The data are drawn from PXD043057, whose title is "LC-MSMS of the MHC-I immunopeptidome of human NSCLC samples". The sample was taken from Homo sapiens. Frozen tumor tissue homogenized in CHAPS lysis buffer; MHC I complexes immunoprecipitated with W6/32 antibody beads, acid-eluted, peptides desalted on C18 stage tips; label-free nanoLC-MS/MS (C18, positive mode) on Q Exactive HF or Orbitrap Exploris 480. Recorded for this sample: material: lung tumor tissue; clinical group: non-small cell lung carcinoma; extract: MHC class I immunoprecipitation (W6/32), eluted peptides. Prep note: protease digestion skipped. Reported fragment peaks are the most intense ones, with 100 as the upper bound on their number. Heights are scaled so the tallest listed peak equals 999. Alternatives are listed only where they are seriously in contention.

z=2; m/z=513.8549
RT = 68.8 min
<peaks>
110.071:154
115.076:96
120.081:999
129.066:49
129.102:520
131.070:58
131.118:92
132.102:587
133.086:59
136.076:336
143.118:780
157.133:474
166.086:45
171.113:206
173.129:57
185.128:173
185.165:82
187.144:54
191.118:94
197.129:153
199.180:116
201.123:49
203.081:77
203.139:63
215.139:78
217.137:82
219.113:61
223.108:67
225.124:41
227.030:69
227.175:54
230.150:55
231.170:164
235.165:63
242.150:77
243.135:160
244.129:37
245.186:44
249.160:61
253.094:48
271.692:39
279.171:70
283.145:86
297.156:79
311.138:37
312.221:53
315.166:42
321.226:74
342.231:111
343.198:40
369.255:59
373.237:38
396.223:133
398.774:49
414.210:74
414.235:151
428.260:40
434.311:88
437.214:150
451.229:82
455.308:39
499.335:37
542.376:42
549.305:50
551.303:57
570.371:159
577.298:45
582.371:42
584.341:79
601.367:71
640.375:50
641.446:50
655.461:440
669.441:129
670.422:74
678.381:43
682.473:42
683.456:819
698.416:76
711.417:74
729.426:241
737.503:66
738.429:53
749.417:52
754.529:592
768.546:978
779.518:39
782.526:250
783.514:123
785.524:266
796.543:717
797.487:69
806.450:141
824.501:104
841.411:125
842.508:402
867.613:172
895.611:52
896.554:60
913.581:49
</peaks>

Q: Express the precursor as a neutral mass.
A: 1025.695 Da, obtained as 2 × (m/z − 1.00728).

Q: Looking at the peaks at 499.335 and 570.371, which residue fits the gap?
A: The peaks are 71.036 apart, matching alanine (A) with residue mass 71.037.

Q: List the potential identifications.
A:
- KRTLALLVL [0.85]
- KRTIALLVL [0.15]
The sequence fits with Ile and with Leu.

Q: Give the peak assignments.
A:
132.102	y1
231.170	y2
342.231	b6^2
398.774	b7^2
499.335	b4
542.376	a5
570.371	b5
655.461	a6
683.456	b6
768.546	a7
779.518	b7-17
796.543	b7
867.613	a8
895.611	b8

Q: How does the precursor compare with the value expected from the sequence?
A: Calculated m/z: 513.8553; error: -0.8 ppm.

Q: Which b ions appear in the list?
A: b4, b5, b6, b7 and b8.